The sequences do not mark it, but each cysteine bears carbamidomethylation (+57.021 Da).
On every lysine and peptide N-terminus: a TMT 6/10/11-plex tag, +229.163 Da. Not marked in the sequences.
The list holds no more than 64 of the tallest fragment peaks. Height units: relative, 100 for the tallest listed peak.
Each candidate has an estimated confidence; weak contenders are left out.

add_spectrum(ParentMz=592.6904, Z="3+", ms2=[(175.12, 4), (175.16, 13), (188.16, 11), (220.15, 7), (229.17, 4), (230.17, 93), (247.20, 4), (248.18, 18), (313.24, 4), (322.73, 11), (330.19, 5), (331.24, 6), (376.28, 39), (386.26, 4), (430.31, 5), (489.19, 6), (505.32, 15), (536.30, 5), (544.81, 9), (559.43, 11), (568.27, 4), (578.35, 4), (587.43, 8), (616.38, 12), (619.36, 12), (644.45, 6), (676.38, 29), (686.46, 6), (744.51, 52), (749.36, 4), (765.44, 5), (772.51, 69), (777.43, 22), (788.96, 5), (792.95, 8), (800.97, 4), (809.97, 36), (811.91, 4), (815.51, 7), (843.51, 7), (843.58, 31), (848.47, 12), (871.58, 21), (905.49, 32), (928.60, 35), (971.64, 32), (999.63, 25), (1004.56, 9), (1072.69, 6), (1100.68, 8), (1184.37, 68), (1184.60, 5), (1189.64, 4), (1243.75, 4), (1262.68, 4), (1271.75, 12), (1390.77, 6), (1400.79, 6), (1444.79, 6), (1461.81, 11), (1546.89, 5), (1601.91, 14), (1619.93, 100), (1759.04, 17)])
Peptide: KGQVGATGNEK
Probability: 0.99
Molecular formula: C68[13C]12H137N18[15N]3O23; Precursor mass error: -0.9 ppm; Share of listed intensity explained: 58%; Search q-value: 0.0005; Species: Mus musculus
Ion assignments:
- 230.17: whole tag
- 322.73: b2++
- 330.19: y4-NH3++
- 376.28: y1
- 505.32: y2
- 559.43: a1
- 587.43: b1
- 619.36: y3
- 644.45: b2
- 676.38: y4
- 744.51: a3
- 772.51: b3
- 777.43: y5
- 843.58: a4
- 848.47: y6
- 871.58: b4
- 905.49: y7
- 928.60: b5
- 971.64: a6
- 999.63: b6
- 1004.56: y8
- 1072.69: a7
- 1100.68: b7
- 1189.64: y10
- 1243.75: a9
- 1271.75: b9
- 1400.79: b10

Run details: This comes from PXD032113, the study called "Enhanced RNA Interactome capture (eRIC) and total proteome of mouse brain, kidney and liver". In terms of species, the sample is from Mus musculus. Conditions of this sample: strain: C57BL/6J; genotype: wild type. Enzyme: trypsin. The peptides were measured on Orbitrap Fusion Lumos.